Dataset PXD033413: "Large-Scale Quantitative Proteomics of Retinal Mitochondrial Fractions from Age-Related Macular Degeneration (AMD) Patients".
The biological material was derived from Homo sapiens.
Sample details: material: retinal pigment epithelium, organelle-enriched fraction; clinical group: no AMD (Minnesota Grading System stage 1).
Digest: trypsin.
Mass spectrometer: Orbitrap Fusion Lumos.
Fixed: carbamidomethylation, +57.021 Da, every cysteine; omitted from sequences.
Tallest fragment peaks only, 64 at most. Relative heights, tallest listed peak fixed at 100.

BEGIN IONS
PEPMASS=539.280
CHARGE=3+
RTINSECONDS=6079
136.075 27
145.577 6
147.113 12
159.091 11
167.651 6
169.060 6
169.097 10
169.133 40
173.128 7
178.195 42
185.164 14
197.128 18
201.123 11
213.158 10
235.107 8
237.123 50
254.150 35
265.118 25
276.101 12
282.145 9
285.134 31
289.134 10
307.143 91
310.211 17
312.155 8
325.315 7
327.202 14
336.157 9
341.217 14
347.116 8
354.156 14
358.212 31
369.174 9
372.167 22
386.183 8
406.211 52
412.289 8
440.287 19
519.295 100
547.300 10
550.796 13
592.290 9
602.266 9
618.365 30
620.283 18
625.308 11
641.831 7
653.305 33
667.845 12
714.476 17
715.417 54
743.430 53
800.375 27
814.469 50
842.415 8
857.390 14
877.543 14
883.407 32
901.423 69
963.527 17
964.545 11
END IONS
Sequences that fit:
1) [-18.0106]-EGISFHFTPVLVCK	leaning
Ions assigned: y1 = 147.113; b2 = 169.060; internal-PV-28 = 169.133; internal-IS-28 = 173.128; internal-VL-28 = 185.164; internal-PV = 197.128; internal-IS = 201.123; internal-VL = 213.158; internal-SF = 235.107; a3 = 254.150; b3 = 282.145; internal-FH = 285.134; y2-18 = 289.134; y2 = 307.143; internal-PVL = 310.211; internal-SFH-18 = 354.156; y6^2+ = 358.212; b4 = 369.174; internal-SFH = 372.167; internal-HFT = 386.183; y3 = 406.211; y4 = 519.295; y9^2+ = 550.796; y5 = 618.365; a6 = 625.308; b6 = 653.305; y11^2+ = 667.845; y6 = 715.417; b7 = 800.375; b8-18 = 883.407; b8 = 901.423; y8 = 963.527